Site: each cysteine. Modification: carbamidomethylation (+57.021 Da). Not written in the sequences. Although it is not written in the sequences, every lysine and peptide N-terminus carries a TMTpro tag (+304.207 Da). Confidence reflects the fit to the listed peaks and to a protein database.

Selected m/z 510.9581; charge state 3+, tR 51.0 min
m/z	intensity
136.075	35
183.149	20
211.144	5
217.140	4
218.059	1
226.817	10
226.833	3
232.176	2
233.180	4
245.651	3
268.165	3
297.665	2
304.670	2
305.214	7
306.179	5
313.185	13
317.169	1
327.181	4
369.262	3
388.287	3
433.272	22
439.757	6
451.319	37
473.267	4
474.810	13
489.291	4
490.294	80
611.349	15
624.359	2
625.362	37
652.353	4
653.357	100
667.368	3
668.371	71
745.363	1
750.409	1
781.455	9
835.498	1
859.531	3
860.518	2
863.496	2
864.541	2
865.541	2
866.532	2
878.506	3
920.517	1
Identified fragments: 136.08 (imm. Y); 183.15 (int(PI-CO)); 211.14 (int(PI)); 218.06 (int(GC)); 268.17 (int(PIG)); 297.67 (y2-NH3^2+); 305.21 (whole tag); 306.18 (y2^2+); 433.27 (b1); 439.76 (y5^2+); 451.32 (y1); 473.27 (b2-NH3); 490.29 (b2); 611.35 (y2); 625.36 (a3); 653.36 (b3); 668.37 (y3); 750.41 (b4); 781.46 (y4); 835.50 (a5); 863.50 (b5); 878.51 (y5); 920.52 (b6)
Best candidate: QGYPIGCK
Conf.: confident
Lower-ranked matches: none found
Molecular formula: C56[13C]14H113N13[15N]4O18S; Theoretical neutral mass: 1529.8521 Da; Matched intensity: 84%; Observed mass: 1529.852 Da

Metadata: Digest: trypsin. Which instrument? Orbitrap Fusion Lumos.